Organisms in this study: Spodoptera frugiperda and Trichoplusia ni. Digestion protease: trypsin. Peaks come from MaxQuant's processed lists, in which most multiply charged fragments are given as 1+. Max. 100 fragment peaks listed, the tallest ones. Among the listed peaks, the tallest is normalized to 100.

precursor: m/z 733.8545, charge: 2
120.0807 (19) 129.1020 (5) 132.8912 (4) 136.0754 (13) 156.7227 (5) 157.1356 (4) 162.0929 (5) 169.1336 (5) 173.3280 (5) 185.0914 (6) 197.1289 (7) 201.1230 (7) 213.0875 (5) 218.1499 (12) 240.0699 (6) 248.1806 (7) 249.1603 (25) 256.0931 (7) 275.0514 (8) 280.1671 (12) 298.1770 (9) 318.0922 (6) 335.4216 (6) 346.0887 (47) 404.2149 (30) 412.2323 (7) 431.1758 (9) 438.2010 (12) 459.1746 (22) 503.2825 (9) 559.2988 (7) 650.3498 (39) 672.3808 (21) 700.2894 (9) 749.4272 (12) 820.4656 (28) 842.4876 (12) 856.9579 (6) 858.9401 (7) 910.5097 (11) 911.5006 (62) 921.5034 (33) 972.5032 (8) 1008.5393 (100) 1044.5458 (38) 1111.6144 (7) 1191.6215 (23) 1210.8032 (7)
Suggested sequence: C[Pyro-carbamidomethyl]MALSTAVFVGEAK - likely, 75%
Precursor neutral mass: 1465.694 Da
Assignments:
m/z 120.0807: immonium F
m/z 129.1020: y1-H2O
m/z 201.1230: y2-NH3
m/z 218.1499: y2
m/z 275.0514: b2
m/z 318.0922: a3
m/z 346.0887: b3
m/z 404.2149: y4
m/z 431.1758: a4
m/z 459.1746: b4
m/z 503.2825: y5
m/z 650.3498: y6
m/z 749.4272: y7
m/z 820.4656: y8
m/z 921.5034: y9
m/z 1008.5393: y10